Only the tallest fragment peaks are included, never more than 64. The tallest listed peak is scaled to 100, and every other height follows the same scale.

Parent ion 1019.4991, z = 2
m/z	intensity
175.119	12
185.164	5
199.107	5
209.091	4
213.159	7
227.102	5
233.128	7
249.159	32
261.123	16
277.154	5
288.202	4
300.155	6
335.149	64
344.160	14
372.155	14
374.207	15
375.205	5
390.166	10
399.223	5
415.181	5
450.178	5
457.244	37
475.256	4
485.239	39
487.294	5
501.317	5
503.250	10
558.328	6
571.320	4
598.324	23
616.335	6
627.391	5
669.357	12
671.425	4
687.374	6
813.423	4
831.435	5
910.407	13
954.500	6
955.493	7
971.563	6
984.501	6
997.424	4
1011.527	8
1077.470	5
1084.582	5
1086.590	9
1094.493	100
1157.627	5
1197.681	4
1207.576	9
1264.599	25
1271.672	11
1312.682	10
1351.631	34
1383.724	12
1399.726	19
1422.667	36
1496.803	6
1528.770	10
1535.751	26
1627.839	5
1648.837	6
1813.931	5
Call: EPYILASGLPSPSYIDC[Carbamidomethyl]R, 99%
Modifications: carbamidomethylation on C17
Share of listed intensity explained: 70%
Bond coverage: 13 of 17
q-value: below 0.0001
Species: Ruegeria pomeroyi
Residues whose order the peaks leave open: E1-P2, P10-S11, P12-S13, Y14-I15
Annotation:
175.119	12	y1
185.164	5	unknown
199.107	5	a2
209.091	4	b2-H2O
213.159	7	unknown
227.102	5	b2
233.128	7	int. PY-CO
249.159	32	int. YI-CO
261.123	16	int. PY
277.154	5	int. YI
288.202	4	unknown
300.155	6	unknown
335.149	64	y2
344.160	14	unknown
372.155	14	b3-H2O
374.207	15	int. PYI
375.205	5	unknown
390.166	10	b3
399.223	5	unknown
415.181	5	unknown
450.178	5	y3
457.244	37	unknown
475.256	4	a4
485.239	39	b4-H2O
487.294	5	int. PYIL
501.317	5	unknown
503.250	10	b4
558.328	6	int. PYILA
571.320	4	unknown
598.324	23	b5-H2O
616.335	6	b5
627.391	5	unknown
669.357	12	b6-H2O
671.425	4	unknown
687.374	6	b6
813.423	4	unknown
831.435	5	unknown
910.407	13	y7
954.500	6	unknown
955.493	7	unknown
971.563	6	unknown
984.501	6	unknown
997.424	4	unknown
1011.527	8	unknown
1077.470	5	y9-NH3
1084.582	5	unknown
1086.590	9	unknown
1094.493	100	y9
1157.627	5	unknown
1197.681	4	unknown
1207.576	9	y10
1264.599	25	y11
1271.672	11	unknown
1312.682	10	b13
1351.631	34	y12
1383.724	12	unknown
1399.726	19	unknown
1422.667	36	y13
1496.803	6	unknown
1528.770	10	unknown
1535.751	26	y14
1627.839	5	unknown
1648.837	6	y15
1813.931	5	unknown

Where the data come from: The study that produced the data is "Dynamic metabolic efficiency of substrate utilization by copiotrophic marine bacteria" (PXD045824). The study's record names Alteromonas macleodii and Ruegeria pomeroyi DSS-3. Sample conditions: strain: DSS-3; material: cells; medium: glucose + acetate. Cleavage enzyme: trypsin. Mass spectrometer: Orbitrap Fusion.